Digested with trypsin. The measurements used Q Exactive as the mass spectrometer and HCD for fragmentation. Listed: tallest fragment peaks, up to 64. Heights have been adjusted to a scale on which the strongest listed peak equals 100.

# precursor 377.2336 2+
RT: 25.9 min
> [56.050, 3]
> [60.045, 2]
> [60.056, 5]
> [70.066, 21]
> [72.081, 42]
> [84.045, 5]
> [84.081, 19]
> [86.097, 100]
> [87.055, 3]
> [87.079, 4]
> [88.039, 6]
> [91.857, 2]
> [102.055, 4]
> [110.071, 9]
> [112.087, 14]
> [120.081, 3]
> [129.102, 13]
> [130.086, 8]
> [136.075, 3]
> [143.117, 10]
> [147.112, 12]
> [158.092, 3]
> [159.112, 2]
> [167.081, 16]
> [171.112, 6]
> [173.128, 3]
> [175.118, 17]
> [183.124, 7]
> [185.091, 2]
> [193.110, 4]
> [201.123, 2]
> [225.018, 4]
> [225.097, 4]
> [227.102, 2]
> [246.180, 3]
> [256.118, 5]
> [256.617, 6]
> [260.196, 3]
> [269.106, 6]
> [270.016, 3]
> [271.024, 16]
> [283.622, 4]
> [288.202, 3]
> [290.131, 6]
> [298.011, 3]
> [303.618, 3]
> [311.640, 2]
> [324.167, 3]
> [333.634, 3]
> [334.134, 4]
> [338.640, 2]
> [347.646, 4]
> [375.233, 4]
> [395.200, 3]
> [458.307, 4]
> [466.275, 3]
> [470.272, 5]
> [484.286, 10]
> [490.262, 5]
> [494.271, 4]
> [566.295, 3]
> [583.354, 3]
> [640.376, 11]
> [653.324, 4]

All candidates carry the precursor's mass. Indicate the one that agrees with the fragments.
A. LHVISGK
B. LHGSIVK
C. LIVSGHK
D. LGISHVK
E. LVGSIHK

Option: D; peptide: LGISHVK. Ion matches (b and y): 2 for A, 4 for B, 2 for C, 6 for D and 3 for E.

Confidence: almost certain
Matched peaks: 86.097 (immonium L/I); 72.081 (immonium V); 84.081 (immonium K-NH3); 129.102 (y1-H2O); 147.112 (y1); 640.376 (y6); 143.117 (a2); 110.071 (immonium H); 130.086 (y1-NH3); 171.112 (b2); 470.272 (y4); 225.097 (int SH); 246.180 (y2); 173.128 (int IS-CO); 583.354 (y5); 395.200 (int GISH); 324.167 (int SHV); 201.123 (int IS); 60.045 (immonium S)